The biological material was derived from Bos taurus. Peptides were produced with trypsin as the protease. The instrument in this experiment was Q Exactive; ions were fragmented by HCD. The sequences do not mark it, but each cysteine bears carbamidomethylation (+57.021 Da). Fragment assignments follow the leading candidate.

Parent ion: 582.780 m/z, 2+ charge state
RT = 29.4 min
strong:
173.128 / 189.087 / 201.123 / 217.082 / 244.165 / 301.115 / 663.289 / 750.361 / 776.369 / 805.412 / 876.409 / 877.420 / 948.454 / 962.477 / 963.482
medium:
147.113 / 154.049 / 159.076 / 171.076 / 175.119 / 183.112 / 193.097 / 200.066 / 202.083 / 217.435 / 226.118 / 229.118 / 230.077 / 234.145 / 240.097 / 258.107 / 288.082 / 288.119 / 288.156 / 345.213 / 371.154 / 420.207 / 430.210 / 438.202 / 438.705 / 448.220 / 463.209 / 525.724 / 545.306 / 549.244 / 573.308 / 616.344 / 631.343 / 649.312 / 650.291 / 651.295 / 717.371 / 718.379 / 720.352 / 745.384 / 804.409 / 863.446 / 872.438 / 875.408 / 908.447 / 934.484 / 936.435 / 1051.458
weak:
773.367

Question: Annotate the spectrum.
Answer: {"y1 +K": 147.113, "y2 +P": 244.165, "y3 +T": 345.213, "y8": 936.435, "y9 +D": 1051.458, "b2 +LD": 229.118, "y8-CH4SO": 872.438, "a2": 201.123, "a3": 288.156}

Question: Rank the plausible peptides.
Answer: {"LDSEM(+15.99)DITPK": "good, 90%"}

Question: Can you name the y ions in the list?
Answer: y1, y2, y3, y8 and y9.